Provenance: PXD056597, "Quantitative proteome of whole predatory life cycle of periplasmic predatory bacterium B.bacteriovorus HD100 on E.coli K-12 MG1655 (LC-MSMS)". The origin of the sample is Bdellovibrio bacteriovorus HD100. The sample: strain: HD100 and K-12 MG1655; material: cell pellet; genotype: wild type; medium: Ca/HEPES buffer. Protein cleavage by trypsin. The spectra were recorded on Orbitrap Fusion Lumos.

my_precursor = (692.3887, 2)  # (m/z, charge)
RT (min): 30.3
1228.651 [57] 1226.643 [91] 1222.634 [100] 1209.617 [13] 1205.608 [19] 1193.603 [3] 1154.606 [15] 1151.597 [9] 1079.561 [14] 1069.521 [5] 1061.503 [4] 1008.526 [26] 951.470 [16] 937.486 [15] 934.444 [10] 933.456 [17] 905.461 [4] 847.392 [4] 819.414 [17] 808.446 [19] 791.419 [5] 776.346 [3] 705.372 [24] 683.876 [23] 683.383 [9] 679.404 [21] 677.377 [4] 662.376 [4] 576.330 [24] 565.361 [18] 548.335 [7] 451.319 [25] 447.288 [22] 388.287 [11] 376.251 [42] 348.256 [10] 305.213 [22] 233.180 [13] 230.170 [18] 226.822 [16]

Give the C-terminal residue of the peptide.
Lysine, written K.

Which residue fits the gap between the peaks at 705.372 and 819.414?
A difference of 114.042 is observed; it matches asparagine (N), residue mass 114.043.

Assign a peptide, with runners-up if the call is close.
{"(+304.21)-AAEENNK(+304.21)": "99%"}

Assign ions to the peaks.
{"376.251": "b1", "1008.526": "y6", "451.319": "y1", "705.372": "b4", "576.330": "b3", "683.876": "precursor-NH3^2+", "305.213": "intact tag", "447.288": "b2", "679.404": "y3", "808.446": "y4", "565.361": "y2", "819.414": "b5", "933.456": "b6", "937.486": "y5", "348.256": "a1", "683.383": "precursor-H2O^2+", "548.335": "a3", "791.419": "y4-NH3", "662.376": "y3-NH3", "905.461": "a6", "677.377": "a4"}

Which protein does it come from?
Ribosome-binding ATPase YchF (ychF, Q6MJR2), residues 229 to 235.